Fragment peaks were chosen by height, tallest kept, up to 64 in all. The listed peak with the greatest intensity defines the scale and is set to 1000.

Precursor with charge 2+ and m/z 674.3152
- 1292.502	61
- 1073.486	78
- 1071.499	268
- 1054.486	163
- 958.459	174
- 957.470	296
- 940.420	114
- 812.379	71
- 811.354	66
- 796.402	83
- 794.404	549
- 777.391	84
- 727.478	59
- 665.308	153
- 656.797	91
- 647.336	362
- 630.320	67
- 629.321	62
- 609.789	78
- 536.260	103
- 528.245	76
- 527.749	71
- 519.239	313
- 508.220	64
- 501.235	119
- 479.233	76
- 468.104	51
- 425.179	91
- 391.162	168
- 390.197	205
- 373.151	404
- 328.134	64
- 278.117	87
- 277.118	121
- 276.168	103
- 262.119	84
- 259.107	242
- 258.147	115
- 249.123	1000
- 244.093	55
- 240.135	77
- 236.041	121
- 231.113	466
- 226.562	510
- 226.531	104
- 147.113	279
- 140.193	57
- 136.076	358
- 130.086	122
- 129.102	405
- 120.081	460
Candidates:
* EFNYFKENEK, confident, 99%
PTMs: none | Chemical formula: C62H86N14O20 | Theoretical neutral mass: 1346.6143 Da | Precursor error: +1.2 ppm | Share of listed intensity explained: 76% | Cleavages seen: 8 of 9 | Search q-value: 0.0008 | Specificity: one end was not made by the enzyme | Order not fixed by the main ion series: N8-E9
What each peak is:
147.11: y1
390.20: y3
519.24: y4
647.34: y5
794.40: y6
957.47: y7
479.23: y7++
1071.50: y8
536.26: y8++
609.79: y9++
277.12: b2
391.16: b3
129.10: y1-H2O
130.09: y1-NH3
258.15: y2-H2O
501.24: y4-H2O
629.32: y5-H2O
630.32: y5-NH3
777.39: y6-NH3
1054.49: y8-NH3
527.75: y8-NH3++
259.11: b2-H2O
373.15: b3-H2O
940.42: b7-H2O
249.12: a2
665.31: prec-H2O++
244.09: int. EN
262.12: int. FN
276.17: int. FK
425.18: int. FNY
120.08: immonium F
136.08: immonium Y
528.25: y8-NH3++ isotope

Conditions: The study asks which enzymes the thermophilic anaerobic bacterium Fervidobacterium sp. 21710 uses to degrade chicken feather keratin. Cells were grown with feather or glucose as sole carbon source, and both the cellular proteome and the exoproteome were analysed by label-free shotgun proteomics and compared between feather and glucose cultures. The sample: organism: Fervidobacterium sp; strain: DSM 21710; genome: CP126500. Protease for the digest: trypsin. The spectra were recorded on Orbitrap Exploris 480.